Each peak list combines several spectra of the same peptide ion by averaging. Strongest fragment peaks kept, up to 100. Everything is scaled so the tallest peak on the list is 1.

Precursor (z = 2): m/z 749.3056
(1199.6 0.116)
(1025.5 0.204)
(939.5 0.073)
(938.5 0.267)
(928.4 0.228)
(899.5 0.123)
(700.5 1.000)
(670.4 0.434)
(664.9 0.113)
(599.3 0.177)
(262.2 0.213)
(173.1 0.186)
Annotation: 173.1 = a2, 262.2 = y2, 599.3 = b6, 664.9 = y12-H3PO4++, 670.4 = y6-H3PO4, 700.5 = parent-H3PO4++, 899.5 = y7, 928.4 = b9-H3PO4, 938.5 = y8-H3PO4, 939.5 = y8-H3PO4 M+1, 1025.5 = y9-H3PO4 or b10-H3PO4, 1199.6 = y11-H3PO4
Possible identities:
#1 AESSSHMES(+79.97)PLSR [very likely]
Mods: phosphorylation on S9
Elemental formula: C56H93N18O26PS
Intensity explained: 100%
Cleavages seen: 2 of 12
Order not shown by the fragments: A1-H6, M7-L11, S12-R13

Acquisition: Source organism: Zea mays. Fragmentation | HCD. Fragment masses are of low resolution, good to about 0.5 m/z.